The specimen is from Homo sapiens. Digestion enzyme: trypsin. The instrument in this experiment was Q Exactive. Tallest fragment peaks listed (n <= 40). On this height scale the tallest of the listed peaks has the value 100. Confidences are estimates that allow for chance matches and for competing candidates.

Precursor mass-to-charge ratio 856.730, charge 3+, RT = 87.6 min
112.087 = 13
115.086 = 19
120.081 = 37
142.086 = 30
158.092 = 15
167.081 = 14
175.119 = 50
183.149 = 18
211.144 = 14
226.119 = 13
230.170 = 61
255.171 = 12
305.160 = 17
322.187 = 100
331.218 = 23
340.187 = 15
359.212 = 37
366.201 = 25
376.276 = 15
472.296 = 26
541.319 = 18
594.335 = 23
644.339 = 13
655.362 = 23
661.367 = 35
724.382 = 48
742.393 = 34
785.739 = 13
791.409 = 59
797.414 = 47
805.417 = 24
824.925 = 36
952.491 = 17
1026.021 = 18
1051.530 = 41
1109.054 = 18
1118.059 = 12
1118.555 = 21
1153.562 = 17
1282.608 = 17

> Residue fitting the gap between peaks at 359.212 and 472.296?
Difference 113.084, in line with leucine or isoleucine (L/I) (residue mass 113.084).

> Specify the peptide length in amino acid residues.
Number of residues: 19.

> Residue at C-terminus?
Arginine (R)

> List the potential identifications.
{"(+229.16)-ELS(+79.97)NS(+79.97)PLRENSFGSPLEFR": "98%"}

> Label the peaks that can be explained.
y2	322.187
whole tag	230.170
y1	175.119
immonium F	120.081
b1	359.212
y14++	824.925
y5	661.367
b2	472.296
y7	805.417
b4-H3PO4	655.362
a1	331.218
b3-H3PO4	541.319
internal-PL-CO	183.149
y10	1153.562
y11	1282.608
y2-NH3	305.160
y8	952.491
y1-NH3	158.092
internal-PLE	340.187
internal-PL	211.144
immonium R-NH3	112.087
y5-NH3	644.339
y3++	226.119